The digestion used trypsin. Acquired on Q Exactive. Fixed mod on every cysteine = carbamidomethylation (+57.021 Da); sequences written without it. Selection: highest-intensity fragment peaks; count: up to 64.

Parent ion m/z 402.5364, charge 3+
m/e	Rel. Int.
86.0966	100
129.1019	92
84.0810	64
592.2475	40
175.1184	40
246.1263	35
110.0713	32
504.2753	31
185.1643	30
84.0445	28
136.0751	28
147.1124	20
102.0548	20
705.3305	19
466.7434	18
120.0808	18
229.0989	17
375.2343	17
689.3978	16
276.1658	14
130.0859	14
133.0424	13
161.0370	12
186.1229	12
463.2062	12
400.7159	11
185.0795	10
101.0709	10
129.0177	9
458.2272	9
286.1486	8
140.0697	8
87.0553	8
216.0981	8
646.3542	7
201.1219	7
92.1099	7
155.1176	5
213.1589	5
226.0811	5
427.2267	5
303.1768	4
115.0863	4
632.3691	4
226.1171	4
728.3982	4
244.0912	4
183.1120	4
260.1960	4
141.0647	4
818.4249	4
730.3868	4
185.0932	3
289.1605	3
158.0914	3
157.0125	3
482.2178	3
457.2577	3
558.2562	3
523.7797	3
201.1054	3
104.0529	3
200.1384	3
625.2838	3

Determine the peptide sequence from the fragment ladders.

The precursor m/z of 402.5364 at charge 3+ translates to a neutral mass of 1204.587 Da.

Start at 19.018 (water plus a proton) and follow the y series from the C-terminus:
y1 175.1184: +156.1006 = R
y2 276.1658: +101.0474 = T
y3 375.2343: +99.0685 = V
y4 504.2753: +129.0410 = E
y5 632.3691: +128.0938 = K
y6 689.3978: +57.0287 = G
y7 818.4249: +129.0271 = E
Between the last y ion and the whole peptide (MH+): 387.17 = a gap, not read here

Result: <gap 387.17>EGKEVTR, incomplete where a mass is shown.

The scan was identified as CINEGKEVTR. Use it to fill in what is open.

387.17 Da is C(cam)IN, whose residues add up to 387.158.
Total: 1204.587 Da calculated, 1204.587 Da from the precursor.

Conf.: firm
Peaks accounted for:
imm. E-H2O	84.0445
imm. K-NH3	84.0810
imm. L/I	86.0966
imm. N	87.0553
imm. E	102.0548
a1	133.0424
y1-NH3	158.0914
y1	175.1184
a2	246.1263
y2	276.1658
y3	375.2343
y7-H2O²⁺	400.7159
y8-NH3²⁺	458.2272
y8²⁺	466.7434
y4	504.2753
y5	632.3691
y6	689.3978
y7	818.4249